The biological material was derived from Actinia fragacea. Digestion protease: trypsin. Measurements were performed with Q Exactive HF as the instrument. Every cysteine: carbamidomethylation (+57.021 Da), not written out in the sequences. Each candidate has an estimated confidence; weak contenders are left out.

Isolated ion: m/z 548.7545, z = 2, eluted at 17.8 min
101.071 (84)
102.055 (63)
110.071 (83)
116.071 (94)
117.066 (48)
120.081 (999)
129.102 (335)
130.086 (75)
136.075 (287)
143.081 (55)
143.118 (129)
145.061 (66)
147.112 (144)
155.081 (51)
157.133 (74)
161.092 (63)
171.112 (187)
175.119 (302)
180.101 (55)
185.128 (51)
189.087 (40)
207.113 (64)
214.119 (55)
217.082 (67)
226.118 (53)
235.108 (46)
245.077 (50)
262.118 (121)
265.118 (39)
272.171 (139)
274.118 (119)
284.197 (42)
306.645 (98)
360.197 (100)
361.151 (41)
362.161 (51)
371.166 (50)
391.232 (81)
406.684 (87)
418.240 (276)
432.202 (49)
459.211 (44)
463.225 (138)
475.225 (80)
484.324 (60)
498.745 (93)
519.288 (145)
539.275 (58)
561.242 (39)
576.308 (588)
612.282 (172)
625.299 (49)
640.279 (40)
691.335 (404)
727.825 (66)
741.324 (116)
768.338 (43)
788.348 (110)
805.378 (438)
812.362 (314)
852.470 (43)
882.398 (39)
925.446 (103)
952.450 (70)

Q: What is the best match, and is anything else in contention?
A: GSFNDGTGSVR - 99%

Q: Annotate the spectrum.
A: 117.066 -> a2+, 120.081 -> immonium F, 145.061 -> b2+, 175.119 -> y1+, 207.113 -> int SF-CO, 235.108 -> int SF, 262.118 -> int FN, 274.118 -> b3-H2O+, 418.240 -> y4+, 519.288 -> y5+, 576.308 -> y6+, 691.335 -> y7+, 788.348 -> y8-NH3+, 805.378 -> y8+, 952.450 -> y9+

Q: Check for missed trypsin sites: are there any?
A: No site was missed.

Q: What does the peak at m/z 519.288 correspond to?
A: That's y5+ at m/z 519.288, in other words the last 5 residues (TGSVR), charge 1+.